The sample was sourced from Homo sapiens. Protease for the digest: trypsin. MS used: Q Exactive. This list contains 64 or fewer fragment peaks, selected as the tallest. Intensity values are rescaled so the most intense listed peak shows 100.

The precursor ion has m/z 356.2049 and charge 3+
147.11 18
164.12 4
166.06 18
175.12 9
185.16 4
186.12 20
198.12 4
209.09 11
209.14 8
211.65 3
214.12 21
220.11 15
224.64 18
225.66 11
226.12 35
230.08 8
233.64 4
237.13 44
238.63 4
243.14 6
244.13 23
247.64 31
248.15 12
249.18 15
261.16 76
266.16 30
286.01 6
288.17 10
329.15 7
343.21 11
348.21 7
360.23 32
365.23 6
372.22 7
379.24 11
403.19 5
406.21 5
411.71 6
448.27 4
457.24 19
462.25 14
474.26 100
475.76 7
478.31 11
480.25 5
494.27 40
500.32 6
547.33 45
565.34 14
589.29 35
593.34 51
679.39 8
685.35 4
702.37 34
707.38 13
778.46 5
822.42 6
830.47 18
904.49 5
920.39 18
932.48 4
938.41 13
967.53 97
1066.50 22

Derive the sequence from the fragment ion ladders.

Converting the precursor at m/z 356.2049 (3+) to neutral mass gives 1065.593 Da.

Beginning at water plus a proton (19.018), read the y ions from the C-terminus:
y1 147.11: +128.09 = K
y2 261.16: +114.05 = N
y3 360.23: +99.07 = V
y4 474.26: +114.03 = N
y5 589.29: +115.03 = perhaps D
y6 702.37: +113.08 = L/I
y7 830.47: +128.10 = K
y8 967.53: +137.06 = H
MH+ - last y ion: 99.07 = V

b series, reading in from the N-terminus, initial value a proton (1.007):
b2 237.13: +236.12 = a gap consistent with H + V
b3 365.23: +128.10 = K
b4 478.31: +113.08 = L/I
b5 593.34: +115.03 = perhaps D
b6 707.38: +114.04 = N
Last b -> MH+ - H2O (whole peptide): 341.21 = a gap of unknown composition

Result: VHKL[115.03]NVNK, incomplete where a mass is shown. Mass does not tell L from I, so L stands for either.

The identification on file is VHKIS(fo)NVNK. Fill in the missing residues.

S(fo) weighs 115.027, for the gap of 115.03.
The whole peptide comes to 1065.593 Da, against 1065.593 measured.

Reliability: 90%
Fragment annotation: 147.11 [y1], 186.12 [int NV-CO], 209.14 [a2], 214.12 [int NV], 230.08 [int S(fo)N], 237.13 [b2], 243.14 [y2-H2O], 244.13 [y2-NH3], 261.16 [y2], 266.16 [int HK], 288.17 [b5-H2O++], 329.15 [int S(fo)NV], 360.23 [y3], 365.23 [b3], 379.24 [int HKI], 457.24 [y4-NH3], 474.26 [y4], 475.76 [y8-NH3++], 478.31 [b4], 494.27 [int HKIS(fo)], 565.34 [a5], 589.29 [y5], 593.34 [b5], 679.39 [a6], 685.35 [y6-NH3], 702.37 [y6], 707.38 [b6], 830.47 [y7], 967.53 [y8]